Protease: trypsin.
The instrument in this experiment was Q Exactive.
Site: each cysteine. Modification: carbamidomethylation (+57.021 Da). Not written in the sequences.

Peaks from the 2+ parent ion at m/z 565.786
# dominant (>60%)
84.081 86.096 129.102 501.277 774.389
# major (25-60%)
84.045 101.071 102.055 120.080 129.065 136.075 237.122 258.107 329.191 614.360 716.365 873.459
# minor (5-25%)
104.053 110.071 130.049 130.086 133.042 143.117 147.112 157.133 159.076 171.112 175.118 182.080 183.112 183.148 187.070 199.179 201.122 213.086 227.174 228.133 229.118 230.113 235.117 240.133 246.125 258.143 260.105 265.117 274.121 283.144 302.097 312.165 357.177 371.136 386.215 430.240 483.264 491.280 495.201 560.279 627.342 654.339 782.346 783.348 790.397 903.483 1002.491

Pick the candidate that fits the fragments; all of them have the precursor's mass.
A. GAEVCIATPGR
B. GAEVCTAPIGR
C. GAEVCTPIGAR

Answer: A, GAEVCIATPGR.

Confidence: 99%
Marked peaks:
175.118: y1
329.191: y3
430.240: y4
501.277: y5
614.360: y6
774.389: y7
873.459: y8
1002.491: y9
129.065: b2
258.107: b3
357.177: b4
312.165: y3-NH3
483.264: y5-H2O
101.071: a2
230.113: a3
201.122: internal EV-CO
229.118: internal EV
246.125: internal CI-CO
260.105: internal VC
274.121: internal CI
84.045: imm. E-H2O
86.096: imm. L/I
102.055: imm. E
133.042: imm. C(cam)